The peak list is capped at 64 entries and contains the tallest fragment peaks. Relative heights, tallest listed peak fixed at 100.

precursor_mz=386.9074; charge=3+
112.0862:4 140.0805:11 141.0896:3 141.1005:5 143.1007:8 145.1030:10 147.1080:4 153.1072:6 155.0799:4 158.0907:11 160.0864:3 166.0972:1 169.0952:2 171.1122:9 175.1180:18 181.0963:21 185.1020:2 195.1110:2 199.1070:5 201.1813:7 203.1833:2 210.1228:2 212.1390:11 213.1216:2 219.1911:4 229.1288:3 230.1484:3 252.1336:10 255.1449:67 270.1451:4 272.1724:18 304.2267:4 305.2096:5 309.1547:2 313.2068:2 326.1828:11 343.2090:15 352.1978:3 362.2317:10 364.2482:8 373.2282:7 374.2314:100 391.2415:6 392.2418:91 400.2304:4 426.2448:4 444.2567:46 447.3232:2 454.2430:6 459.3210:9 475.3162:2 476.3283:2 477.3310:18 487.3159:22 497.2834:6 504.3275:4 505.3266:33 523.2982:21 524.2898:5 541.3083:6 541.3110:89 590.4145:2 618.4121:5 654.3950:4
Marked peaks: 175.1180 (y1 +R), 272.1724 (y2 +P), 343.2090 (y3 +A), 444.2567 (y4 +T), 541.3083 (y5 +P), 654.3950 (y6 +L), 392.2418 (b1 +(itraq8)-S), 505.3266 (b2 +I), 618.4121 (b3 +L), 158.0907 (y1-NH3), 255.1449 (y2-NH3), 326.1828 (y3-NH3), 426.2448 (y4-H2O), 523.2982 (y5-H2O), 524.2898 (y5-NH3), 487.3159 (b2-H2O), 364.2482 (a1), 477.3310 (a2), 590.4145 (a3), 141.1005 (AP-CO internal), 169.0952 (AP internal), 171.1122 (PT-CO internal), 181.0963 (PT-H2O internal), 199.1070 (PT internal), 252.1336 (PTA-H2O internal), 270.1451 (PTA internal), 112.0862 (immonium R-NH3), 305.2096 (tag ion)
Peptide: (itraq8)-SILPTAPR (confidence 0.99)
PTMs: an iTRAQ 8-plex tag on the N-terminus
Elemental formula: C45[13C]7H91N14[15N]O14
Precursor mass error: -6.2 ppm
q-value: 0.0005

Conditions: The specimen is from Mus musculus. Sample conditions: material: cultured fibroblast cells; time: 24 h treatment; medium: DMEM with 10% fetal bovine serum; mixed in run: normal NIH-3T3 and Ras-transformed NIH-3T3 cells treated with vehicle (DMSO), geldanamycin, PU-H71 or pochoxime A. The digest was prepared with trypsin. Spectra from TripleTOF 5600.